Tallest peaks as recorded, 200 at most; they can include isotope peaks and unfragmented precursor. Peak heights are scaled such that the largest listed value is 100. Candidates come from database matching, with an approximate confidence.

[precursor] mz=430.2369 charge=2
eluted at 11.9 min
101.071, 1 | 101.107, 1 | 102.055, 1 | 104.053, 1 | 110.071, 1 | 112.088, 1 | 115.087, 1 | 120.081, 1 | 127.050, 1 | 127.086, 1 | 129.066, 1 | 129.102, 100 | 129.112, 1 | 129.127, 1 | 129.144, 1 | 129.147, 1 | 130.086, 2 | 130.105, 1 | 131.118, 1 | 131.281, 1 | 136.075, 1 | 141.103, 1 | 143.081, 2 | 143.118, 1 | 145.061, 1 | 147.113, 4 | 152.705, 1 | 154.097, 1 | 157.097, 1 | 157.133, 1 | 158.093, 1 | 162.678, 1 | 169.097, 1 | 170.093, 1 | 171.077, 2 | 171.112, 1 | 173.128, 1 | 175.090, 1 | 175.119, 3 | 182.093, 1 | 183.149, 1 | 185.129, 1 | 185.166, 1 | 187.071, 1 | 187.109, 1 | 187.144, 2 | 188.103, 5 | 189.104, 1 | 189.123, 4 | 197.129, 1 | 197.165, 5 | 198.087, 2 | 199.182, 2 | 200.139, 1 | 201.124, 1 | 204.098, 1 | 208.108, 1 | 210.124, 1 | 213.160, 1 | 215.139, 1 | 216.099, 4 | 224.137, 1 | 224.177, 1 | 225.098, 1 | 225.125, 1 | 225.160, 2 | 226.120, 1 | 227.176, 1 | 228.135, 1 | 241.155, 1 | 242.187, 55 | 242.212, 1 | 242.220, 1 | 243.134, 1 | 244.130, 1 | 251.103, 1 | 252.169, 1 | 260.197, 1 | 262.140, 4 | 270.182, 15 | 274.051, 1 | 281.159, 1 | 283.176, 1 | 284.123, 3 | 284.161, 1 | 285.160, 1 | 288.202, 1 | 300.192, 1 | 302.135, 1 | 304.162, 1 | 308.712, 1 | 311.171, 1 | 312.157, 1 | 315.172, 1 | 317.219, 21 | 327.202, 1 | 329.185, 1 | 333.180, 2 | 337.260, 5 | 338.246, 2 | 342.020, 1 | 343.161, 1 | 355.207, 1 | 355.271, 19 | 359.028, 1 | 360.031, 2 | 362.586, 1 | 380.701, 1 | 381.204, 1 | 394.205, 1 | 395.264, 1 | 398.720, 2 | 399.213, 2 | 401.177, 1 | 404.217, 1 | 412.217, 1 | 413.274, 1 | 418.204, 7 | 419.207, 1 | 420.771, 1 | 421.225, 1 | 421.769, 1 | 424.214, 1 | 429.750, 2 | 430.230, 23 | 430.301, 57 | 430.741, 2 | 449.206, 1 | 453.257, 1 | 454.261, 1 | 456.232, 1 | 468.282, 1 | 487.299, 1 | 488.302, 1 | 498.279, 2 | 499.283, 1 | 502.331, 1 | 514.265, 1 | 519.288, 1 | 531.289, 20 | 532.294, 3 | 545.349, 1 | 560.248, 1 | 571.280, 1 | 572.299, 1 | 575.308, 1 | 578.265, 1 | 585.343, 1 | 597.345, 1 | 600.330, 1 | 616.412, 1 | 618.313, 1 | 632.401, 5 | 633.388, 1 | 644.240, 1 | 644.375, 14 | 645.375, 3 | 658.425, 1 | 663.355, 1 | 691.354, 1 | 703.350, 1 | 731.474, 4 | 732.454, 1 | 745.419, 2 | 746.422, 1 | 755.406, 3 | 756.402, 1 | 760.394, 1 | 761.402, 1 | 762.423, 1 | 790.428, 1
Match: NTIINER
Chance of being right: 0.98
Modifications: none
Calculated mass: 858.4559 Da
Precursor error: +3.9 ppm
Share of listed intensity explained: 14%
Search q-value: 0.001
Protein's organism: Methanococcus maripaludis
Neutral mass: 858.459 Da
Order not fixed by the main ion series: none
Fragment annotation: 102.055 imm. E | 112.088 imm. R-17 | 129.112 imm. R | 158.093 y1-17 | 175.119 y1 | 188.103 a2 | 189.104 a2 13C | 198.087 b2-18 | 216.099 b2 | 304.162 y2 | 311.171 b3-18 | 312.157 b3-17 | 329.185 b3 | 401.177 y3-17 | 418.204 y3 | 419.207 y3 13C | 421.225 precursor-18(2+) | 514.265 y4-17 | 531.289 y4 | 532.294 y4 13C | 644.375 y5 | 645.375 y5 13C | 745.419 y6 | 746.422 y6 13C

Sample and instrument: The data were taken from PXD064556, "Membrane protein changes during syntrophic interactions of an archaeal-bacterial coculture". Species listed for the study: Nitratidesulfovibrio vulgaris str. Hildenborough and Methanococcus maripaludis S2. Digestion of the proteins employed trypsin. Instrument: Orbitrap Exploris 480 (fragmentation by HCD).